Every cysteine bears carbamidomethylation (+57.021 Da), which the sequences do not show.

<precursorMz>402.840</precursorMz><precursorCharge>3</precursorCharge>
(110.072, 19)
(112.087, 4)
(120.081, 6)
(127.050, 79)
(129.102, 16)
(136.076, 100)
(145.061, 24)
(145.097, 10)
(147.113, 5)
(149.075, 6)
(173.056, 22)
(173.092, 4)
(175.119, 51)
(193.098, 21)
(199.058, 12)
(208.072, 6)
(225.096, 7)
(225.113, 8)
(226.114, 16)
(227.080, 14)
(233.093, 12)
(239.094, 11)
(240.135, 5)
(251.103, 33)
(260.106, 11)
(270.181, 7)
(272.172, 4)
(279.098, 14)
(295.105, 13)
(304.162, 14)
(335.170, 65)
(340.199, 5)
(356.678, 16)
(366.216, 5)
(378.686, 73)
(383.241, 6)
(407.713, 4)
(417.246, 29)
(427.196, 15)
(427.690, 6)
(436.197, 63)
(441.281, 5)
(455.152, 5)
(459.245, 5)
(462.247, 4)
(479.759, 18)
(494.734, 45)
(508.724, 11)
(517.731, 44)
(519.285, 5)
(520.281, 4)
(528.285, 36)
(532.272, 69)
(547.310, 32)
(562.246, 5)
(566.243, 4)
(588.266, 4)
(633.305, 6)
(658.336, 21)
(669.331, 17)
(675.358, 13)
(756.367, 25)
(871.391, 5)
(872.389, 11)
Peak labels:
175.119,y1+ +R
304.162,y2+ +E
417.246,y3+ +I
532.272,y4+ +D
669.331,y5+ +H
335.170,y5++
756.367,y6+ +S
378.686,y6++
871.391,y7+ +D
436.197,y7++
517.731,y8++ +Y
173.056,b2+ +GD
427.196,y7-H2O++
427.690,y7-NH3++
508.724,y8-H2O++
566.243,y9-H2O++
145.061,a2+
251.103,internal DY-CO
279.098,internal DY
455.152,internal DSHD
110.072,imm. H
112.087,imm. R-NH3
136.076,imm. Y
Putative peptide: GDYDSHDIER 0.99
Bonds covered: 8 of 9
Species: Homo sapiens
Order taken from the database: G1-D2

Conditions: The sample is from Homo sapiens. The peptide ions were fragmented by HCD.